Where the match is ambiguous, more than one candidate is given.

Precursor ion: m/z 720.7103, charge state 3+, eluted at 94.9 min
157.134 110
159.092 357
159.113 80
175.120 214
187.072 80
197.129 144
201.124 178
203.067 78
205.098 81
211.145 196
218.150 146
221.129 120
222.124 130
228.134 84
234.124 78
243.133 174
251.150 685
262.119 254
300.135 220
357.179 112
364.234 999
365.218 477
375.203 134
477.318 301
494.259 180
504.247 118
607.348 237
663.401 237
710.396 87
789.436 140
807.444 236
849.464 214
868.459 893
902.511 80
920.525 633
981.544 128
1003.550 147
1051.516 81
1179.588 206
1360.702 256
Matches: {"IHLLWGESDQIFNLEFAK": "almost certain"}
Formula: C102H150N24O28
Error: +1.8 ppm
Cleavages seen: 12 of 17
Measured neutral mass: 2159.109 Da
Order not fixed by the main ion series: I1-H2, G6-E7, S8-D9, F12-N13, A17-K18
Peaks accounted for: 159.092 W immonium, 187.072 internal GE, 201.124 y2-NH3, 203.067 internal SD, 218.150 y2, 228.134 internal NL, 234.124 internal FN-CO, 243.133 internal LE, 251.150 b2, 262.119 internal FN, 357.179 internal DQI, 364.234 b3, 365.218 y3, 375.203 internal IFN, 477.318 b4, 494.259 y4, 504.247 internal DQIF, 607.348 y5, 663.401 b5, 849.464 b7, 868.459 y7, 981.544 y8, 1051.516 b9, 1179.588 b10

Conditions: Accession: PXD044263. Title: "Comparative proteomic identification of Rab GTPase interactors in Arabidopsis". The biological source of the sample is Arabidopsis thaliana. Conditions of this sample: strain: Col-0; material: roots; treatment: naphthyl acetic acid; dose: 5 µM; time: 3 days after treatment (17 days growth); medium: 0.3x Murashige and Skoog, 1% sucrose, liquid; extract: anti-GFP co-immunoprecipitation of crosslinked microsomes. The digesting enzyme was trypsin. Recorded on Q Exactive.